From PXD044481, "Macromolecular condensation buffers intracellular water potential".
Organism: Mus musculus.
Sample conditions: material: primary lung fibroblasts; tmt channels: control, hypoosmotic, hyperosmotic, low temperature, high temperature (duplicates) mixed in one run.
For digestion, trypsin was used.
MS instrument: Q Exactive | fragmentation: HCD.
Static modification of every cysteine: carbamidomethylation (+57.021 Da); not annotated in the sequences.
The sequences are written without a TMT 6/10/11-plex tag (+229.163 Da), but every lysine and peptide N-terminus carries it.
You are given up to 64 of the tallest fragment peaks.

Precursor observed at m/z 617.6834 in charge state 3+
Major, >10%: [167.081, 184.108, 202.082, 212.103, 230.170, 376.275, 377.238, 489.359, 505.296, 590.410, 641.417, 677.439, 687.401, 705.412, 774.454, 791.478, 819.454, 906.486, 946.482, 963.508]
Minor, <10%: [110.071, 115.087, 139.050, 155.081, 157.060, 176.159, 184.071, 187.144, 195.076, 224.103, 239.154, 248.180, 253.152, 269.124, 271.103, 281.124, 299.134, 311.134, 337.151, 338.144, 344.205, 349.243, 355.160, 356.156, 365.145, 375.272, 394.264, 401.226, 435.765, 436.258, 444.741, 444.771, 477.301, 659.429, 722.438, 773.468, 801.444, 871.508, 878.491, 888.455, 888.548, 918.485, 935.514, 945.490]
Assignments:
- internal GP, 155.081
- internal SN-H2O, 184.071
- internal PN-CO, 184.108
- internal SN, 202.082
- internal PN, 212.103
- cleaved tag, 230.170
- internal GPN, 269.124
- internal PNS-H2O, 281.124
- internal PNS, 299.134
- a1, 349.243
- internal NSGP, 356.156
- y1, 376.275
- b1, 377.238
- y6-H2O++, 435.765
- y6-NH3++, 436.258
- y6++, 444.771
- a2, 477.301
- y2, 489.359
- b2, 505.296
- y3, 590.410
- y4-H2O, 659.429
- y4, 677.439
- b4-H2O, 687.401
- b4, 705.412
- y5-H2O, 773.468
- y5-NH3, 774.454
- y5, 791.478
- b5-H2O, 801.444
- b5, 819.454
- y6-NH3, 871.508
- a6, 878.491
- b6, 906.486
- a7, 935.514
- b7-H2O, 945.490
- b7-NH3, 946.482
- b7, 963.508
Ranked matches:
#1 FQLSNSGPNSTLK: 0.99
PTMs: only the fixed ones
Formula: C76[13C]8H137N19[15N]2O25
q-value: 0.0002
Protein match: Extended synaptotagmin-2 (Esyt2, Q3TZZ7)
Location: 559-571
Observed mass: 1850.028 Da
Order not shown by the fragments: L3-S4